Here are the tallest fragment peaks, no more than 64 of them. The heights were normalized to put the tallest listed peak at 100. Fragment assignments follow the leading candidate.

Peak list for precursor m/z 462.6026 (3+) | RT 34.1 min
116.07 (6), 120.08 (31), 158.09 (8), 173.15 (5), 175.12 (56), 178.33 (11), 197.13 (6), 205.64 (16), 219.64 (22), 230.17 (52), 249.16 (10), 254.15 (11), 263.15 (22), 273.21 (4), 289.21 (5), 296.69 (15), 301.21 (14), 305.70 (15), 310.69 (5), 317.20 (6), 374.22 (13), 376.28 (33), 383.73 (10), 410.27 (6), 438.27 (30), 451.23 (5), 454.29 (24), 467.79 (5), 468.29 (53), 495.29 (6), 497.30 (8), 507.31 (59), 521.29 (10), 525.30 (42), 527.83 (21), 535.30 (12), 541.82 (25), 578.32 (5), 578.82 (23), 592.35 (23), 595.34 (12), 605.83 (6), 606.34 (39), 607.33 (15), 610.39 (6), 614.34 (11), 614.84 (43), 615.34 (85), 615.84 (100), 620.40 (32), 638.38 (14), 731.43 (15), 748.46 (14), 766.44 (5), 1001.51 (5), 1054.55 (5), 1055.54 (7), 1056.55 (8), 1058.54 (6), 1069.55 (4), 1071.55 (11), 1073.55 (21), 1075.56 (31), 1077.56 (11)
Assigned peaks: 175.12 = y1 +R, 451.23 = y3 +FE, 535.30 = y7 2+, 317.20 = b1 +[TMT6plex]-S, 374.22 = b2 +G, 521.29 = b3 +F, 578.32 = b4 +G, 468.29 = b5 2+ +K[TMT6plex], 541.82 = b6 2+ +F, 606.34 = b7 2+ +E, 158.09 = y1-NH3, 289.21 = a1, 120.08 = Imm-F, 230.17 = whole tag
Candidate peptides:
1. [TMT6plex]-SGFGK[TMT6plex]FER (confidence 99%)
Modified residues: a TMT 6/10/11-plex tag on the N-terminus and a TMT 6/10/11-plex tag on K5 | Formula: C58[13C]8H102N14[15N]2O16 | Calculated mass: 1384.7869 Da | Mass error: -0.7 ppm | Explained intensity: 26% | Cleavages seen: 7 of 7 | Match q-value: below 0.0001 | Precursor neutral mass: 1384.786 Da | Residues whose order the peaks leave open: none
Likely also present: [TMT6plex]-AHSIQIMK[TMT6plex], 3+, precursor 462.62. Ions: 376.28 = y1, 438.27 = b2, 525.30 = b3, 638.38 = b4, 748.46 = y4, 766.44 = b5

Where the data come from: The specimen is from Homo sapiens. Sample conditions: material: cultured cells. Cleavage enzyme: trypsin. Run on Orbitrap Fusion Lumos, fragmented with HCD.